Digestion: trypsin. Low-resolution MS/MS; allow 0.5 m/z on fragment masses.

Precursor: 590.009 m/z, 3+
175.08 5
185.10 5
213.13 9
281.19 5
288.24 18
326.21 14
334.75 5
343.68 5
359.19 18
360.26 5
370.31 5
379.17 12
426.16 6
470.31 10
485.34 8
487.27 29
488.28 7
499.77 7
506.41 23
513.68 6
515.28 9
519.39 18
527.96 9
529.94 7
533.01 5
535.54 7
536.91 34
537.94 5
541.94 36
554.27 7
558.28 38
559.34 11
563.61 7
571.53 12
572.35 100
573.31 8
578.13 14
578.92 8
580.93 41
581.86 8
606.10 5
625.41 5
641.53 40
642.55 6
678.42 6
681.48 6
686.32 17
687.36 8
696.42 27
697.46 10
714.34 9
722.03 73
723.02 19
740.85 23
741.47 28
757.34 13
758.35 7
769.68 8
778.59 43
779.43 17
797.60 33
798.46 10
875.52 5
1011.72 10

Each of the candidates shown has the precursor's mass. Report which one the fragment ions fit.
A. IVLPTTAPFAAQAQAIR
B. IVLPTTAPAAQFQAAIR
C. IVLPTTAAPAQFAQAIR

Answer: A (IVLPTTAPFAAQAQAIR).

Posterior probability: 0.99
Peak annotations:
ion	m/z
y1	175.08
a2	185.10
b2	213.13
y2	288.24
b3	326.21
y6++	343.68
y3	359.19
y3 isotope	360.26
y7++	379.17
y4	487.27
b10++	506.41
y10++	536.91
b11++	541.94
y5	558.28
y5 isotope	559.34
y11++	572.35
b6	625.41
b13++	641.53
b7-H2O	678.42
y6	686.32
y6 isotope	687.36
b7	696.42
b7 isotope	697.46
y14++	722.03
b15++	740.85
y7	757.34
y7 isotope	758.35
y15++	778.59
b16++	797.60